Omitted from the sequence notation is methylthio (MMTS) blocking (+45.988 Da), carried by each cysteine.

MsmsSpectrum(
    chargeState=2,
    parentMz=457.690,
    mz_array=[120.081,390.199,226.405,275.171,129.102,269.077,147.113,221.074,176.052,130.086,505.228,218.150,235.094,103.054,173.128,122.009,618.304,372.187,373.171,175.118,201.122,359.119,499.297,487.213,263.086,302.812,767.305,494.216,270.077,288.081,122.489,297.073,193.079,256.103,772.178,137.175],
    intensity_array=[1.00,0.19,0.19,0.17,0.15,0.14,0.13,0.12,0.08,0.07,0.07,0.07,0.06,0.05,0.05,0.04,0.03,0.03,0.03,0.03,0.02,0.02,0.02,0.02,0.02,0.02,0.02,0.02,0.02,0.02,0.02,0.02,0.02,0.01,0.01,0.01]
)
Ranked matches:
#1 FCLDN(deam)GAK - 0.99
Elemental formula: C38H59N9O13S2
Monoisotopic mass: 913.3674 Da
Matched intensity: 76%
Bond coverage: 7 of 7
Organism: Homo sapiens
Stretches of unproven order: none
Annotation:
| m/z | ion |
|---|---|
| 120.081 | F immonium |
| 129.102 | y(1)-H2O |
| 130.086 | y(1)-NH3 |
| 147.113 | y(1) |
| 201.122 | y(2)-NH3 |
| 218.150 | y(2) |
| 235.094 | internal-CL-CO |
| 263.086 | internal-CL |
| 269.077 | a(2) |
| 275.171 | y(3) |
| 288.081 | internal-DN(deam)G |
| 297.073 | b(2) |
| 359.119 | internal-DN(deam)GA |
| 372.187 | y(4)-H2O |
| 373.171 | y(4)-NH3 |
| 390.199 | y(4) |
| 487.213 | y(5)-H2O |
| 505.228 | y(5) |
| 618.304 | y(6) |
| 767.305 | y(7) |

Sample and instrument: The material is from Homo sapiens. Sample details: strain: HEK293T; material: whole-cell lysate; extract: none (whole-cell digest); pool: Control-PEROXO and HA-PEROXO cells combined, high pH fractionated. Proteolysis: trypsin. Source instrument: Q Exactive HF-X.